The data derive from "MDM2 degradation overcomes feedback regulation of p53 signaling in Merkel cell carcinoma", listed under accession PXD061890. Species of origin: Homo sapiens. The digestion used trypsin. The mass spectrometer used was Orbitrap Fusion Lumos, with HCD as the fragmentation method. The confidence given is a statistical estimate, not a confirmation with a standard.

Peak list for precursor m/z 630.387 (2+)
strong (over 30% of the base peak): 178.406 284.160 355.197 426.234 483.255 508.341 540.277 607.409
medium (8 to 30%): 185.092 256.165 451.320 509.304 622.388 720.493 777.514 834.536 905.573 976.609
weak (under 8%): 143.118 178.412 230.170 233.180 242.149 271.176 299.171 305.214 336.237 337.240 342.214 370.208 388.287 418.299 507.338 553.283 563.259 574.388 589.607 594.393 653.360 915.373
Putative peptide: (ac)-AAVAAGGLVGK(tmtpro)
Conf.: near certain, 99%
Lower-ranked matches: none close
Modifications: acetylation on the N-terminus and a TMTpro tag on K11; Chemical formula: C50[13C]7H99N13[15N]2O16; Share of listed intensity explained: 83%; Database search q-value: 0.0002; From protein: mRNA-decapping enzyme 1B (DCP1B, Q8IZD4); Protein's organism: Homo sapiens; Precursor neutral mass: 1258.759 Da
Ion assignments: [(185.09, "b(2)"), (242.15, "int(AVA)"), (256.17, "a(3)"), (284.16, "b(3)"), (299.17, "int(VAAG)"), (305.21, "cleaved tag"), (355.20, "b(4)"), (426.23, "b(5)"), (451.32, "y(1)"), (483.26, "b(6)"), (508.34, "y(2)"), (540.28, "b(7)"), (607.41, "y(3)"), (653.36, "b(8)"), (720.49, "y(4)"), (777.51, "y(5)"), (834.54, "y(6)"), (905.57, "y(7)"), (976.61, "y(8)")]